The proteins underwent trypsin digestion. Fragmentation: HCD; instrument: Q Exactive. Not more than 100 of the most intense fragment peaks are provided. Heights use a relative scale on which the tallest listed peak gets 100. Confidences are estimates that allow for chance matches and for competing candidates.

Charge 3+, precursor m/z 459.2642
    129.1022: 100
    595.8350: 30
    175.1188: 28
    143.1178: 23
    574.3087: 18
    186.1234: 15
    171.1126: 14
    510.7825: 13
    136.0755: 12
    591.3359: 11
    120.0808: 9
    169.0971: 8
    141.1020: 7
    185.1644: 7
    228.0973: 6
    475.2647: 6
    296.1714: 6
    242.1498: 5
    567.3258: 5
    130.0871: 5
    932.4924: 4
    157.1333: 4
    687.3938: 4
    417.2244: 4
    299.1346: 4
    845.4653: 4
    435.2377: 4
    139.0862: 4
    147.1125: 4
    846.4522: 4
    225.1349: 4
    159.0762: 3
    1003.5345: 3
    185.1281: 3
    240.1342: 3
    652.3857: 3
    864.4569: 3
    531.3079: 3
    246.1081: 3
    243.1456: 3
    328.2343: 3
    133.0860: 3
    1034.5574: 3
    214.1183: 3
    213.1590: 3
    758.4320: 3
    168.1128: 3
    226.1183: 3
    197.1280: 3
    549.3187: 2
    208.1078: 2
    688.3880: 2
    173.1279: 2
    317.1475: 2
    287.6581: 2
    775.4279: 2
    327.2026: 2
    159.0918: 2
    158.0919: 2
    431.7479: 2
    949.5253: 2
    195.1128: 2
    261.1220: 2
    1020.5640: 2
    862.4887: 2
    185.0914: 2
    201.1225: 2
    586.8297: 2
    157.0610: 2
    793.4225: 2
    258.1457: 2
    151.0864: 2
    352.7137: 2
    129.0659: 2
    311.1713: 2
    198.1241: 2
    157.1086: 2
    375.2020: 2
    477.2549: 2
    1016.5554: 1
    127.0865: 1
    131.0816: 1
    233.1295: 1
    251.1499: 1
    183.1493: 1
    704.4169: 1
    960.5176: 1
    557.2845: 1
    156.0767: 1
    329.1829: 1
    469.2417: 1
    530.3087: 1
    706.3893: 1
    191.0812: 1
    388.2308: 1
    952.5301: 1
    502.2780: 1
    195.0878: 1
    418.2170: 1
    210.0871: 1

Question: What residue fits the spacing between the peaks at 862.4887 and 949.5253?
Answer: The spacing of 87.0366 matches serine (S), whose residue mass is 87.0320.

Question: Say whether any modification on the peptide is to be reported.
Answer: No, there is none to report.

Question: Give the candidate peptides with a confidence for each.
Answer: GKGIASSALPYRR - high

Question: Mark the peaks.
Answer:
  136.0755 immonium Y
  157.1086 y1-H2O
  158.0919 y1-NH3
  168.1128 b2-H2O
  169.0971 b2-NH3
  175.1188 y1
  186.1234 b2
  225.1349 b3-H2O
  226.1183 b3-NH3
  228.0973 int ASS-H2O
  242.1498 int GIA
  243.1456 b3
  246.1081 int ASS
  287.6581 y4-NH3++
  296.1714 y4++
  317.1475 int ASSA
  329.1829 int GIAS
  352.7137 y5++
  388.2308 y6++
  417.2244 int PYR
  431.7479 y7++
  475.2647 y8++
  477.2549 y3-NH3
  510.7825 y9++
  530.3087 int LPYR
  567.3258 y10++
  574.3087 y4-NH3
  586.8297 y11-H2O++
  591.3359 y4
  595.8350 y11++
  687.3938 y5-NH3
  704.4169 y5
  758.4320 y6-NH3
  845.4653 y7-NH3
  862.4887 y7
  932.4924 y8-NH3
  949.5253 y8
  1003.5345 y9-NH3
  1020.5640 y9

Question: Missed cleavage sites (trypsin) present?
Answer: Number missed: 2, directly after K2 and R12.

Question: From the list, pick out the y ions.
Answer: y1, y4, y5, y6, y7, y8, y9, y10 and y11.